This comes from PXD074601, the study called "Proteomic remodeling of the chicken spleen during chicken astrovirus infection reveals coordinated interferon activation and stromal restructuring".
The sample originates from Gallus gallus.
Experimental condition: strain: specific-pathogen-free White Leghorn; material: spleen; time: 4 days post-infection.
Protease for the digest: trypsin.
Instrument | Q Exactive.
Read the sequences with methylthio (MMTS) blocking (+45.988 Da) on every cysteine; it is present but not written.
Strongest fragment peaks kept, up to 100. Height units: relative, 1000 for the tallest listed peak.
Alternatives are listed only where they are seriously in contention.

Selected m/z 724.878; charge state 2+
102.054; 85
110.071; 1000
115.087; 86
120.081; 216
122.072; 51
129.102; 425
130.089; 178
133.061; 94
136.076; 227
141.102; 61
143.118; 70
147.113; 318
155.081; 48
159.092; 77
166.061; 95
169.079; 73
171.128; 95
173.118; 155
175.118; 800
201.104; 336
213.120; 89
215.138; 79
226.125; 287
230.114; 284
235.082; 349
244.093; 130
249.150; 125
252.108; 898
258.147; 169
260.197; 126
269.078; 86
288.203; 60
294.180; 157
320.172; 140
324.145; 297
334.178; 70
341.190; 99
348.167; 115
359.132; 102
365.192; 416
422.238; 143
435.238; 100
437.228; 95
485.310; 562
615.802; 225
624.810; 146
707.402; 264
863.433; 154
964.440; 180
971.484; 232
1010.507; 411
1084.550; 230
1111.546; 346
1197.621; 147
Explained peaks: 102.054 imm. E, 110.071 imm. H, 129.102 y1-H2O, 130.089 y1-NH3, 147.113 y1, 235.082 b2-NH3, 252.108 b2, 260.197 y2, 348.167 b3-NH3, 365.192 b3, 485.310 y4, 964.440 b9, 971.484 y9, 1084.550 y10
Sequences that fit:
1) NHLLAGNEDPQLK (99%)
Mods: none; Calculated monoisotopic mass: 1447.7419 Da; Intensity explained: 43%; Cleavages seen: 6 of 12; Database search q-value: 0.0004; From protein: Meiosis regulator for oocyte development (MIOS, F1NS24); Order not fixed by the main ion series: N1-H2, A5-D9, P10-Q11